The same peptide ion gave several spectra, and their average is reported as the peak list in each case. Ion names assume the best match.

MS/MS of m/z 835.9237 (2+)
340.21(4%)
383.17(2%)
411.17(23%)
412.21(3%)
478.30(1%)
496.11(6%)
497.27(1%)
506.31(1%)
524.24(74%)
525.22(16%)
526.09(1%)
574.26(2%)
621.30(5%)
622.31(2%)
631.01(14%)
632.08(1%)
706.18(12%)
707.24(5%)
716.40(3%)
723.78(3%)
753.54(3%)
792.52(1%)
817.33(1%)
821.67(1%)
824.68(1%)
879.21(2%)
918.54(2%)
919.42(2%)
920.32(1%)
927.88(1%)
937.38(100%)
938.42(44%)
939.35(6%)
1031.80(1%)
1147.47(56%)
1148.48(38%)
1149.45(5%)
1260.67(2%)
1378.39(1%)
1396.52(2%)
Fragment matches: b3 = 340.21, a4 = 383.17, b4 = 411.17, b4 isotope = 412.21, a5 = 496.11, b5 = 524.24, b5 isotope = 525.22, b6 = 621.30, b6 isotope = 622.31, y11++ = 631.01, b7-H2O = 716.40, y13++ = 723.78, y8-H2O = 919.42, y8 = 937.38, y8 isotope = 938.42, y10 = 1147.47, y10 isotope = 1148.48
Assignment: Q[-17.0265]LDALPIPSS[+79.9663]PTLQK (90%) or Q[-17.0265]LDALPIPSSPT[+79.9663]LQK (5%)
The fragments leave the site open.
Molecular formula: C72H120N17O26P; Intensity explained: 87%; Residues the ladder does not order: Q1-L2, P8-K15

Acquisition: Taxonomy: Plasmodium falciparum. MS2 fragmentation method: CID. Expect fragment mass errors of up to 0.5 m/z.